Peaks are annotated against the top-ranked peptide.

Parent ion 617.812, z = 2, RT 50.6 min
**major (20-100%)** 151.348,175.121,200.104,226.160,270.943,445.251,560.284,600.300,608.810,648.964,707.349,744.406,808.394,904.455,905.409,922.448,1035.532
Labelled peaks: 175.12 = y1 | 200.10 = b2 | 445.25 = y4 | 560.28 = y5 | 608.81 = parent-H2O++ | 707.35 = y6 | 808.39 = y7 | 905.41 = y8-NH3 | 922.45 = y8 | 1035.53 = y9
Best candidate: QALNTFDAQAR, very high
Elemental formula: C52H83N17O18
Calculated monoisotopic mass: 1233.6102 Da
Bonds covered: 7 of 10
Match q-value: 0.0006
Neutral mass: 1233.609 Da
Order not shown by the fragments: Q1-A2, A8-A10

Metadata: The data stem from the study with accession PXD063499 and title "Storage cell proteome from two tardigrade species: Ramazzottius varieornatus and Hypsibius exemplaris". The study covers Ramazzottius varieornatus and Hypsibius exemplaris. Sample details: material: storage cells; treatment: starved 48 h. Peptides were produced with trypsin as the protease. For these measurements the instrument was Orbitrap Exploris 480 and fragmentation was done by HCD.